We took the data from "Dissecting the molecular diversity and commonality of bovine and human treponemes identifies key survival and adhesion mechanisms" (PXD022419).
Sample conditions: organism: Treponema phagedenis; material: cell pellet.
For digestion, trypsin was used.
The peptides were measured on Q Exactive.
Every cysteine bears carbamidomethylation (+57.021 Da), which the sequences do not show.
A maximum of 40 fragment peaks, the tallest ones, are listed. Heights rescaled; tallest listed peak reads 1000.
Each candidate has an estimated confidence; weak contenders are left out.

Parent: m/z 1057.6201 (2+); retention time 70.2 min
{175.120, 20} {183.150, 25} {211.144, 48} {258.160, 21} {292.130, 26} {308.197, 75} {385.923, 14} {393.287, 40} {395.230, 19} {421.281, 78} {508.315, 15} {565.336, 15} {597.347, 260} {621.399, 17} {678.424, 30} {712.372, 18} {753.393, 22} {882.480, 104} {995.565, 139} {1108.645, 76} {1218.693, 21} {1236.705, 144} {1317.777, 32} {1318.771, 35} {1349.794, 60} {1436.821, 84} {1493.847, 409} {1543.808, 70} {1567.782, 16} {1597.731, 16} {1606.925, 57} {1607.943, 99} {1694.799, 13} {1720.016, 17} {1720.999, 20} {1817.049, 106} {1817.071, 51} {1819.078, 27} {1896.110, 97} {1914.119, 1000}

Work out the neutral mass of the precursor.
2113.226 Da, found by subtracting 1.00728 from the m/z and multiplying the difference by 2.

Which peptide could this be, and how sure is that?
1. ISPPLIGSIQILGIDHAITR, probability 99%

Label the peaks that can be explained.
{"1914.119": "y18", "1493.847": "y14", "597.347": "y5", "1236.705": "y11", "995.565": "y9", "882.480": "y8", "1896.110": "y18-18", "1436.821": "y13", "421.281": "internal PPLI", "1108.645": "y10", "308.197": "internal PPL", "1349.794": "y12", "1606.925": "y15", "1817.071": "y17", "211.144": "internal PL", "678.424": "b7", "183.150": "internal PL-28", "1218.693": "y11-18", "258.160": "y2-18", "175.120": "y1", "395.230": "b4", "712.372": "y6", "1720.016": "y16", "621.399": "b6", "508.315": "b5", "565.336": "internal PPLIGS"}